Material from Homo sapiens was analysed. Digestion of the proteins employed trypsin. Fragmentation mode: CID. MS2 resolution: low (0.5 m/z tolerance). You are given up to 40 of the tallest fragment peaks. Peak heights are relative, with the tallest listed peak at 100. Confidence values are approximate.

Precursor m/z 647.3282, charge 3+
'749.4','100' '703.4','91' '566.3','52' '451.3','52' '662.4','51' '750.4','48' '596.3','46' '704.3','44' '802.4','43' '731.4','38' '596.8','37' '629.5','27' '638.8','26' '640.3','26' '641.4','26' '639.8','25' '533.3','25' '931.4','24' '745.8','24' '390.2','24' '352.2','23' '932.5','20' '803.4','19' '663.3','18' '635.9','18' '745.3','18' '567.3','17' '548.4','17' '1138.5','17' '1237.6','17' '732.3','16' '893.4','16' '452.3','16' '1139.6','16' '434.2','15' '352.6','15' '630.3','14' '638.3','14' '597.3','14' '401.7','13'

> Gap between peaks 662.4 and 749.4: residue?
gap=87.0; residue=serine (S); residue mass=87.0

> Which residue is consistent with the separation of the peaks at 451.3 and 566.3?
Gap of 115.0 observed, consistent with residue mass 115.0 for aspartate (D).

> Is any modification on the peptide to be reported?
Yes, the peptide bears a TMTpro tag on the N-terminus.

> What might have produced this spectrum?
[+304.2071]-EVESPYEVHDYIR 99%

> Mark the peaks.
  352.2 y5(2+)
  401.7 y6(2+)
  434.2 b1
  451.3 y3
  452.3 y3 isotope
  533.3 b2
  566.3 y4
  567.3 y4 isotope
  596.3 y9(2+)
  662.4 b3
  663.3 b3 isotope
  703.4 y5
  731.4 b4-18
  732.3 b4-18 isotope
  745.8 b10(2+) or y12-17(2+)
  749.4 b4
  750.4 b4 isotope
  802.4 y6
  803.4 y6 isotope
  931.4 y7
  1138.5 b7
  1237.6 b8